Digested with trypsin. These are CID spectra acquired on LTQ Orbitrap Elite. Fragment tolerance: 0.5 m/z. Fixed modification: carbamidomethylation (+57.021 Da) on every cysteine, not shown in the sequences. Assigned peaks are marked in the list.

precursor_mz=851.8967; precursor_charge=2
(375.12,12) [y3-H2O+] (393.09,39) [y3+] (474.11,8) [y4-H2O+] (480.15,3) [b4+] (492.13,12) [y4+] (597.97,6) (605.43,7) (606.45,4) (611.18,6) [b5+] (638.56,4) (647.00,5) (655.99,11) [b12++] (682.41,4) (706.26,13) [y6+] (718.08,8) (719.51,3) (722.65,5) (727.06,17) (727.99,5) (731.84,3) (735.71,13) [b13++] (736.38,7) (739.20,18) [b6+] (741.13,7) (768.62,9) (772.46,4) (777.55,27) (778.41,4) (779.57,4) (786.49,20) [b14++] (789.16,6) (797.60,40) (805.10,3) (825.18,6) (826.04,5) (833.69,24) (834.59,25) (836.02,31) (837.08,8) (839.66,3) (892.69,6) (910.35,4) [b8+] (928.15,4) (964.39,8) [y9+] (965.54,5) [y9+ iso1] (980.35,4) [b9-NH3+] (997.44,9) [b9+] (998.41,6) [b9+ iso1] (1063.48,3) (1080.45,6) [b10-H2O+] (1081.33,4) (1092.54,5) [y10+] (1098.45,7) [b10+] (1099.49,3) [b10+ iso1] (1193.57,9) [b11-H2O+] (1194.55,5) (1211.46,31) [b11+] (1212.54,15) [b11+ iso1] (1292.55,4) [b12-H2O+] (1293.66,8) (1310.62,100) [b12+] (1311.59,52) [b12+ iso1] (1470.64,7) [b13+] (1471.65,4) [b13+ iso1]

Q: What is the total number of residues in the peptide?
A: Its length is 15 residues.

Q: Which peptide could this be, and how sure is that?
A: DLHNMQNGSTLVCTL
Confidence: 99%
Next best: none close

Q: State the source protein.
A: Methylcytosine dioxygenase TET2 (TET2, Q6N021), residues 1384 to 1398.

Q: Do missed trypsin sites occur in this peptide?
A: The peptide contains none.